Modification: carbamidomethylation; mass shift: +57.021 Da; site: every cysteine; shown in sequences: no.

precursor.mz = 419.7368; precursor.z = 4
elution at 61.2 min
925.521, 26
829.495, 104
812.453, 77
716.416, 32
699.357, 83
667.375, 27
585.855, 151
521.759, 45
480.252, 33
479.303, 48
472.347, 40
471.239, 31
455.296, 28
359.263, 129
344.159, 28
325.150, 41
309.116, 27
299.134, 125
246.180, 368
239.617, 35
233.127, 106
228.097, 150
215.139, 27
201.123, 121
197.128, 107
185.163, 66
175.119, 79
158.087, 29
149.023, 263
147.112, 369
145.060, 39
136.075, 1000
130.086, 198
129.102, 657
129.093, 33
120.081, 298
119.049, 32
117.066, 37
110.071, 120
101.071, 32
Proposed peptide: GSTPYGGVKLEDLIVK
Match probability: 99%
PTMs: none
Chemical formula: C76H126N18O24
Calculated monoisotopic mass: 1674.9192 Da
Precursor mass error: -0.7 ppm
Protein's organism: Homo sapiens
Ions assigned: imm Y 136.075; y1-H2O 129.102; y1 147.112; y2 246.180; y1-NH3 130.086; y11++ 585.855; b3-H2O 228.097; y3 359.263; y7 829.495; y8++ 479.303; b4-H2O 325.150; y4 472.347; b2 145.060; a2 117.066; y6 716.416

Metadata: Species: Homo sapiens. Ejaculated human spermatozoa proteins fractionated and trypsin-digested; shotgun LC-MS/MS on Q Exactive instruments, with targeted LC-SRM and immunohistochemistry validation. Recorded for this sample: material: ejaculated spermatozoa. Digestion was done with trypsin. MS/MS fragmentation: HCD.